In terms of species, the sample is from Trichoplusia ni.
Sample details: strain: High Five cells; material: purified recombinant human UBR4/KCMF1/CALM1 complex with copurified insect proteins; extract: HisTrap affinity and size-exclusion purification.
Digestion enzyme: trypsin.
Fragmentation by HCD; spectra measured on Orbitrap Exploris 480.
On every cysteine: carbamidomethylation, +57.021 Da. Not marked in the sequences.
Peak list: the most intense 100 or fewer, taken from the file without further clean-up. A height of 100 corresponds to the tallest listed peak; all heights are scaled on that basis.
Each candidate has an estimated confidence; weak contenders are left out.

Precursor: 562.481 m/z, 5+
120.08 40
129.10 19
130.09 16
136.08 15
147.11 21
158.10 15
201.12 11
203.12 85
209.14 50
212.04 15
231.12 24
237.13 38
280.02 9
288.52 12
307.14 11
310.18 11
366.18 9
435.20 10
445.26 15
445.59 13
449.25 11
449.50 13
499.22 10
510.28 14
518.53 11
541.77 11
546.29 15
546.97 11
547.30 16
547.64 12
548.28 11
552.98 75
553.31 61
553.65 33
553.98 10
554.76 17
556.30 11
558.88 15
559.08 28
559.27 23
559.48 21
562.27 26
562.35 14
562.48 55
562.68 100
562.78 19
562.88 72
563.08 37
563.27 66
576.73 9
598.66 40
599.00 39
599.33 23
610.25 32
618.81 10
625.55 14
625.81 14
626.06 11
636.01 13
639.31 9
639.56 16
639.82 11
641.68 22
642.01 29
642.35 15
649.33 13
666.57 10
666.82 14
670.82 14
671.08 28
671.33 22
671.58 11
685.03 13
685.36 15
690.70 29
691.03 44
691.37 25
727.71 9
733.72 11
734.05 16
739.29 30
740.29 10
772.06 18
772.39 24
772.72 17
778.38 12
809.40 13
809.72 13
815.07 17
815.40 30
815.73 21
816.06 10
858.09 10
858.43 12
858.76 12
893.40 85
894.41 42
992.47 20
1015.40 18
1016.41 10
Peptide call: HVEEDEFEHPPERRALPRHHYK (almost certain)
Modifications: none | Share of listed intensity explained: 59% | Backbone bonds with an ion: 11 of 21 | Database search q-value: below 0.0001 | Protein match: Serine/arginine repetitive matrix protein 1-like (LOC113503657, A0A7E5WMZ1) | Organism: Trichoplusia ni | Measured neutral mass: 2807.369 Da | Order not fixed by the main ion series: H1-V2, P10-E12, R13-H20
Fragment ions:
562.68  precursor(5+)+i
552.98  y13(3+)
562.88  precursor(5+)+2i
553.31  y13(3+)+i
562.48  precursor(5+)
209.14  a2
691.03  y16(3+)+i
598.66  y14(3+)
120.08  F immonium
599.00  y14(3+)+i
237.13  b2
563.08  precursor(5+)+3i
553.65  y13(3+)+2i
610.25  b5
739.29  b6
815.40  y19(3+)+i
642.01  y15(3+)+i
690.70  y16(3+)
559.08  precursor-NH3(5+)
691.37  y16(3+)+2i
772.39  y18(3+)+i
599.33  y14(3+)+2i
559.27  precursor-NH3(5+)+i
641.68  y15(3+)
815.73  y19(3+)+2i
559.48  precursor-NH3(5+)+2i
147.11  y1
129.10  y1-H2O
772.06  y18(3+)
1015.40  b8
772.72  y18(3+)+2i
815.07  y19(3+)
130.09  y1-NH3
734.05  y17(3+)+i
642.35  y15(3+)+2i
558.88  precursor-H2O(5+)
445.26  y10(3+)
136.08  Y immonium
445.59  y10(3+)+i
858.43  y20(3+)+i
310.18  y2
733.72  y17(3+)
1016.41  b8+i
740.29  b6+i
858.09  y20(3+)
553.98  y13(3+)+3i
816.06  y19(3+)+3i
576.73  b9(2+)
366.18  b3